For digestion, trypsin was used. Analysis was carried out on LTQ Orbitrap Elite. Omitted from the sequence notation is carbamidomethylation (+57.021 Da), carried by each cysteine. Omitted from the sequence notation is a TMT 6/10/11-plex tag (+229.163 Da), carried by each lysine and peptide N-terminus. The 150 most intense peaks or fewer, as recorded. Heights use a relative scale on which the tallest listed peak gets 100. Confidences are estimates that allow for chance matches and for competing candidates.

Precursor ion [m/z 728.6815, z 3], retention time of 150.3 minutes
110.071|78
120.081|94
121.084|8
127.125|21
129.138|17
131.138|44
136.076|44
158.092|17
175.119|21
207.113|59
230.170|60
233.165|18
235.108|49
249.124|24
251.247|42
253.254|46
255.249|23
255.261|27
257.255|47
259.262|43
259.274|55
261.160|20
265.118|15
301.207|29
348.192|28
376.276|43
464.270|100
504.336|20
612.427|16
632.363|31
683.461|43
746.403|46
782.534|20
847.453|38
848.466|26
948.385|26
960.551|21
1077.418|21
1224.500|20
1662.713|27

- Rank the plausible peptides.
  - AYPANTIFEYESSCFR [confident]

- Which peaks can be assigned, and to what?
  m/z 120.081: imm F
m/z 121.084: imm F isotope
m/z 127.125: reporter
m/z 129.138: reporter
m/z 131.138: reporter
m/z 136.076: imm Y
m/z 158.092: y1-NH3
m/z 175.119: y1
m/z 230.170: intact tag
m/z 301.207: b1
m/z 464.270: b2
m/z 632.363: b4
m/z 746.403: b5
m/z 847.453: b6
m/z 948.385: y7
m/z 1077.418: y8
m/z 1224.500: y9

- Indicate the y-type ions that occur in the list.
  y1, y7, y8 and y9.

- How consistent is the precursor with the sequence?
  A theoretical m/z of 728.6805 puts the error at +1.4 ppm.

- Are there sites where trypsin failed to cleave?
  Zero missed sites.